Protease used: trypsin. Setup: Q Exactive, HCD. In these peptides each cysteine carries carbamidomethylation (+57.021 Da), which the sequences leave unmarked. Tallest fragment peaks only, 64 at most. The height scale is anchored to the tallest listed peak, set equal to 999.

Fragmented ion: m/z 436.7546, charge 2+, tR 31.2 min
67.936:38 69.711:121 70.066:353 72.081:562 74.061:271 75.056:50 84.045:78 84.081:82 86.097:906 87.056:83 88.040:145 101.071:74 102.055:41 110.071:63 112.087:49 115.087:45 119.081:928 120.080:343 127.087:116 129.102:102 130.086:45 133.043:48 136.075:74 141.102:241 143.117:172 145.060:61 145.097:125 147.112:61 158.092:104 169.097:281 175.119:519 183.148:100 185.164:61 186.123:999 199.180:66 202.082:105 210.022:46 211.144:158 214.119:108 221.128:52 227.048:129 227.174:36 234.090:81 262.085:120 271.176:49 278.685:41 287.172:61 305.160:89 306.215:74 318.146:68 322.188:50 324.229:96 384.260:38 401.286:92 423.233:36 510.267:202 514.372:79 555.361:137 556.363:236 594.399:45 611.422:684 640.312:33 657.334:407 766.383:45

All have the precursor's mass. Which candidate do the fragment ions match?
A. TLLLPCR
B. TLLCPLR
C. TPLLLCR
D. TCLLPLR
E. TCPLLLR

TCPLLLR, listed as E.

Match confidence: fairly high
Interpreted peaks: 175.12 is y1, 401.29 is y3, 514.37 is y4, 611.42 is y5, 306.22 is y5++, 262.09 is b2, 158.09 is y1-NH3, 271.18 is y2-NH3, 384.26 is y3-NH3, 594.40 is y5-NH3, 74.06 is a1, 234.09 is a2, 324.23 is int(PLL), 70.07 is P immonium, 86.10 is L/I immonium, 112.09 is R-NH3 immonium, 133.04 is C(cam) immonium